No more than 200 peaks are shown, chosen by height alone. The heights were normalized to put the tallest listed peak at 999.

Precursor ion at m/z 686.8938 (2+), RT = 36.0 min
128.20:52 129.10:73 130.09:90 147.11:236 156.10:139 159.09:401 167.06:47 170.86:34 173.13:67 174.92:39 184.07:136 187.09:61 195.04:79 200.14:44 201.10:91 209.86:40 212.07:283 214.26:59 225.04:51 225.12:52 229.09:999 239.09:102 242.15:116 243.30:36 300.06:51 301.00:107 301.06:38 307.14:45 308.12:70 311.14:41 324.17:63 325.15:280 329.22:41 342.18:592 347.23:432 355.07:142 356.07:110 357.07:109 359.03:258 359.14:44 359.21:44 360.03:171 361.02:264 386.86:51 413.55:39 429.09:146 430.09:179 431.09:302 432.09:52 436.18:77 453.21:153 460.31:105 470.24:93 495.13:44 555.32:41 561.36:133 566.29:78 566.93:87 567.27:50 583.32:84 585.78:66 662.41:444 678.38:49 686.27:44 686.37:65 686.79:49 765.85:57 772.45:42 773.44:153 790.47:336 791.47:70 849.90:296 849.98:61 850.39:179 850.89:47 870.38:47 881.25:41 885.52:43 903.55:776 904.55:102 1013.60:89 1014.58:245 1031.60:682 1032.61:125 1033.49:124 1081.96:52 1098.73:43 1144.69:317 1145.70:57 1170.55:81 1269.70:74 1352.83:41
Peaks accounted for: 147.11 y1, 347.23 y2, 460.31 y3, 561.36 y4, 662.41 y5, 790.47 y6, 903.55 y7, 1031.60 y8, 1144.69 y9, 229.09 b2, 342.18 b3, 470.24 b4, 583.32 b5, 129.10 y1-H2O, 130.09 y1-NH3, 329.22 y2-H2O, 772.45 y6-H2O, 773.44 y6-NH3, 1013.60 y8-H2O, 1014.58 y8-NH3, 212.07 b2-NH3, 324.17 b3-H2O, 325.15 b3-NH3, 453.21 b4-NH3, 566.29 b5-NH3, 201.10 a2, 555.32 a5, 678.38 p-NH3^2, 242.15 internal LQ, 791.47 y6 M+1, 904.55 y7 M+1, 1032.61 y8 M+1, 1145.70 y9 M+1
Rank 1: NNLQLQTTIK(+72.02)K (fairly high, 90%)
Elemental formula: C59H105N17O20; Intensity explained: 58%; Bonds covered: 9 of 10; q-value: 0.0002; From protein: Paramyosin (LOC113210410, A0A9C6TY76); Protein positions: 367-377; Precursor neutral mass: 1371.773 Da; Residues whose order the peaks leave open: none

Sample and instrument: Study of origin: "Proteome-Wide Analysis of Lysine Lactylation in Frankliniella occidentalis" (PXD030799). Origin (species): Frankliniella sp. BIOUG14947-G11. Sample conditions: material: whole insect; extract: anti-lactyllysine immunoaffinity enrichment. The proteins underwent trypsin digestion. The instrument was Q Exactive HF, and the fragmentation method was HCD.